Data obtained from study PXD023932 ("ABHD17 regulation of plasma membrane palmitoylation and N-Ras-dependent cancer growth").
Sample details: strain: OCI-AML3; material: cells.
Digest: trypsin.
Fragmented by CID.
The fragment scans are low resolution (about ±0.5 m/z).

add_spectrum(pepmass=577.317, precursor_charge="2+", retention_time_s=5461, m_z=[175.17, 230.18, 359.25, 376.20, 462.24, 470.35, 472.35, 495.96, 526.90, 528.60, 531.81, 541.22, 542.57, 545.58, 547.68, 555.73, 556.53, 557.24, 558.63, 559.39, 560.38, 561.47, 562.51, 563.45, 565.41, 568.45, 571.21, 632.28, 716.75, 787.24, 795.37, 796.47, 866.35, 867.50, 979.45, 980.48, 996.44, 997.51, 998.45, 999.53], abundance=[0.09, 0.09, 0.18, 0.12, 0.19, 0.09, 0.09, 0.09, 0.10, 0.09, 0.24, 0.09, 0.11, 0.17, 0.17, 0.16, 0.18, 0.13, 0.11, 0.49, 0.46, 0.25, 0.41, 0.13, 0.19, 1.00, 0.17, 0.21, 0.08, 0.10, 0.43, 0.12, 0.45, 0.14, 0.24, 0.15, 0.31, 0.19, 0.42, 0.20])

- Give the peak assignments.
  175.17 is y1+, 795.37 is y6+, 472.35 is b2+, 632.28 is b3+, 866.35 is b5+, 979.45 is b6+, 359.25 is y3+ or b1+, 568.45 is prec-H2O++, 796.47 is y6+ M+1, 867.50 is b5+ M+1, 980.48 is b6+ M+1

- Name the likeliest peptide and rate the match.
  [TMT6plex]-EIC[Carbamidomethyl]YALR [0.98]